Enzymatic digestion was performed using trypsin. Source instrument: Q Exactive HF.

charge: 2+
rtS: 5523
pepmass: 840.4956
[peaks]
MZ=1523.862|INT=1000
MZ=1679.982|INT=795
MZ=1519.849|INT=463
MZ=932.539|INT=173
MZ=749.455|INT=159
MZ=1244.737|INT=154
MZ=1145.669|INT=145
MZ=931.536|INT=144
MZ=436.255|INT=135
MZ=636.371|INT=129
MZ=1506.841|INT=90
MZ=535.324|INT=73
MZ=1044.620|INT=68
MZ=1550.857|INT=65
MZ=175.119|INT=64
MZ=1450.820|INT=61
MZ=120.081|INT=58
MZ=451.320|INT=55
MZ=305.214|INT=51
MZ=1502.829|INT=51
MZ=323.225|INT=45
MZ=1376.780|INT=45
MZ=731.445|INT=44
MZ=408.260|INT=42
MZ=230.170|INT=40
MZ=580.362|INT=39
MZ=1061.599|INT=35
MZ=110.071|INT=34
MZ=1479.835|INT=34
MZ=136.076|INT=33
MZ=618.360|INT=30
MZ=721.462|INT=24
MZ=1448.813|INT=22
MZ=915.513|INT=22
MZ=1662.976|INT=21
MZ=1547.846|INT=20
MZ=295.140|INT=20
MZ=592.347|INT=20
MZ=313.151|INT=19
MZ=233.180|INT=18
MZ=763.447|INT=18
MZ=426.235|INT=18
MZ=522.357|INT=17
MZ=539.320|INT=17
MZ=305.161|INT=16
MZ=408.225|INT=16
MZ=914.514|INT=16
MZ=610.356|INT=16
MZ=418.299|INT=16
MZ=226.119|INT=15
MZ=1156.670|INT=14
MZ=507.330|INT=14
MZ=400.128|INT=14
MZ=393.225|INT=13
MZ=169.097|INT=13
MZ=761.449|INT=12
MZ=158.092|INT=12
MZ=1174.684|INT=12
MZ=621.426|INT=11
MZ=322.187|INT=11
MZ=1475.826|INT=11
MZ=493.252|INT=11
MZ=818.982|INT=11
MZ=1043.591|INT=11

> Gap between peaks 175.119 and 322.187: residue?
Between the peaks lies a gap of 147.068, matching phenylalanine (F), for which the residue mass is 147.068.

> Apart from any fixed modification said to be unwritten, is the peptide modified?
Yes, it has a TMTpro tag on the N-terminus.

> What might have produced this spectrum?
#1 [+304.2071]-MVTIPAGSILAFR: 99%

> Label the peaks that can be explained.
175.119 = y1; 322.187 = y2; 393.225 = y3; 763.447 = y7; 931.536 = y9; 1044.620 = y10; 1145.669 = y11; 1244.737 = y12; 436.255 = b1; 535.324 = b2; 636.371 = b3; 749.455 = b4; 1061.599 = b8; 1174.684 = b9; 158.092 = y1-17; 305.161 = y2-17; 914.514 = y9-17; 618.360 = b3-18; 731.445 = b4-18; 1043.591 = b8-18; 1156.670 = b9-18; 408.260 = a1; 507.330 = a2; 721.462 = a4; 1679.982 = p; 226.119 = internal PAG; 313.151 = internal PAGS; 426.235 = internal PAGSI; 539.320 = internal PAGSIL; 120.081 = imm(F); 305.214 = tag ion

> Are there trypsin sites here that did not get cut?
No, none.

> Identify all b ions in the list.
b1, b2, b3, b4, b8 and b9.

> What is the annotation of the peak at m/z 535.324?
What appears at m/z 535.324 is b2, namely the first 2 residues (MV), charge 1+.

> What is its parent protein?
Gasdermin domain containing 1 (Predicted), isoform CRA_a (Gsdmd, A6HS22), residues 206 to 218.